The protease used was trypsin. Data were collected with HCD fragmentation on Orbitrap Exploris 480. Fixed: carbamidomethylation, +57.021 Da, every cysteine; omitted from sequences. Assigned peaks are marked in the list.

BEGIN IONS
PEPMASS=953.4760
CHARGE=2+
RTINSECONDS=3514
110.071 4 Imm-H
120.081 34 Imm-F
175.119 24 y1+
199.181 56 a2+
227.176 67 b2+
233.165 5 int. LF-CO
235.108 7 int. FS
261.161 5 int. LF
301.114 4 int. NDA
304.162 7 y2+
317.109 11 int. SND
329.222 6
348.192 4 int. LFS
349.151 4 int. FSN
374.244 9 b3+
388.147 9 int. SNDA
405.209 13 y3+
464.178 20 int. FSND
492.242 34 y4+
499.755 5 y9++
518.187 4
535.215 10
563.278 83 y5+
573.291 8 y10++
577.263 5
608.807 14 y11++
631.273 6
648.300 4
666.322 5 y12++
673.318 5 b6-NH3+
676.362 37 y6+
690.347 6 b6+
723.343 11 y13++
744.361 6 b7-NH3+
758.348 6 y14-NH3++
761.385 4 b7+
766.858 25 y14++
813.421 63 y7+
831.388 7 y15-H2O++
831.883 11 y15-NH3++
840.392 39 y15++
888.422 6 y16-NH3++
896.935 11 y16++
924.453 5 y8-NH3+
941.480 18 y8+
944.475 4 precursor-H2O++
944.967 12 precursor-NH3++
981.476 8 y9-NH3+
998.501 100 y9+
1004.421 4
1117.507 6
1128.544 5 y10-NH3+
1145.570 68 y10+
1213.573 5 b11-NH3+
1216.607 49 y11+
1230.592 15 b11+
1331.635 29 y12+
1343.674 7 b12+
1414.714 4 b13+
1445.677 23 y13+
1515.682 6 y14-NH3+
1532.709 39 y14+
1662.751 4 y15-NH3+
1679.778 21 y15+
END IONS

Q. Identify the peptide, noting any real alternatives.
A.
1. ILFSNDAFGQHIASTER - confident, 99%

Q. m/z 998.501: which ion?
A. Ion y9+ is the peak at m/z 998.501: the last 9 residues (GQHIASTER), charge 1+.

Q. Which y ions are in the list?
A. y1, y2, y3, y4, y5, y6, y7, y8, y9, y10, y11, y12, y13, y14, y15 and y16.

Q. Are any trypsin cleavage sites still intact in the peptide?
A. Missed sites: 0.